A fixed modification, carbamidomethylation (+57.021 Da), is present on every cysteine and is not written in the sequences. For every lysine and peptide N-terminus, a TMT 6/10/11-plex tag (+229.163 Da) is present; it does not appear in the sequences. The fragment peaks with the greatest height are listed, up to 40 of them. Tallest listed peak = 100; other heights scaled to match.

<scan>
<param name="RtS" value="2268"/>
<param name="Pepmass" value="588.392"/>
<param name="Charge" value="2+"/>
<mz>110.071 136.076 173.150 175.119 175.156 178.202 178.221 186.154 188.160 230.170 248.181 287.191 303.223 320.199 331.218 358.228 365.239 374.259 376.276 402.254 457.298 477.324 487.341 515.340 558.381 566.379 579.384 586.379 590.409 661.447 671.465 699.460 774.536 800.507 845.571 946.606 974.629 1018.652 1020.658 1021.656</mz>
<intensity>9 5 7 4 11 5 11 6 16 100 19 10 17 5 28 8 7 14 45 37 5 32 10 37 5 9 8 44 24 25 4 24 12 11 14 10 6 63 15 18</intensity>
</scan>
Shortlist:
  TALALTK, 99%
Neutral mass: 1174.769 Da
Cleavage: one end was not made by the enzyme
Fragment assignments: 230.17 [whole tag] | 303.22 [a1] | 331.22 [b1] | 374.26 [a2] | 376.28 [y1] | 402.25 [b2] | 477.32 [y2] | 487.34 [a3] | 515.34 [b3] | 558.38 [a4] | 579.38 [parent-H2O^2] | 586.38 [b4] | 590.41 [y3] | 661.45 [y4] | 671.47 [a5] | 699.46 [b5] | 774.54 [y5] | 800.51 [b6] | 845.57 [y6]

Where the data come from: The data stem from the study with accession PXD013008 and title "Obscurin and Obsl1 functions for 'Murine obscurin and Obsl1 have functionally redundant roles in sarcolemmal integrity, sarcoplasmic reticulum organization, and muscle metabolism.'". The sample originates from Mus musculus. Recorded for this sample: run type: fraction series; material: soleus muscle. Protein cleavage by trypsin. Instrument: LTQ Orbitrap Elite (fragmentation by HCD).